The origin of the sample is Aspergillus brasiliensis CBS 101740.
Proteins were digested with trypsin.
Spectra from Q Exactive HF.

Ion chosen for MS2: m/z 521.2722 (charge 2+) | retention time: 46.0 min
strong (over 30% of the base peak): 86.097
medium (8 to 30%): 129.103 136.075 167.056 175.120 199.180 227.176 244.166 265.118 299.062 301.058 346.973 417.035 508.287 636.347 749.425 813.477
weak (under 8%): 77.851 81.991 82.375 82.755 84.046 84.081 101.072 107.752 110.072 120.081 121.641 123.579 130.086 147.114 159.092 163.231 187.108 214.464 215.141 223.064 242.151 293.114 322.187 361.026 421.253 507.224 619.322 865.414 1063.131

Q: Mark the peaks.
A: 175.120 [y1 +R]; 322.187 [y2 +F]; 421.253 [y3 +V]; 508.287 [y4 +S]; 636.347 [y5 +Q]; 749.425 [y6 +I]; 293.114 [b2 +EY]; 619.322 [y5-NH3]; 265.118 [a2]; 187.108 [internal SV]; 242.151 [internal IQ]; 84.046 [immonium E-H2O]; 86.097 [immonium L/I]; 101.072 [immonium Q]; 120.081 [immonium F]; 136.075 [immonium Y]

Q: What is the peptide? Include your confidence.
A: EYIQSVFR
Estimated probability: 0.99

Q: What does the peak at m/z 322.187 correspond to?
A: m/z 322.187 = y2; the last 2 residues (FR), charge 1+.

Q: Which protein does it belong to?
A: Fumarylacetoacetase (ASPBRDRAFT_25267, A0A1L9V109), residues 87 to 94.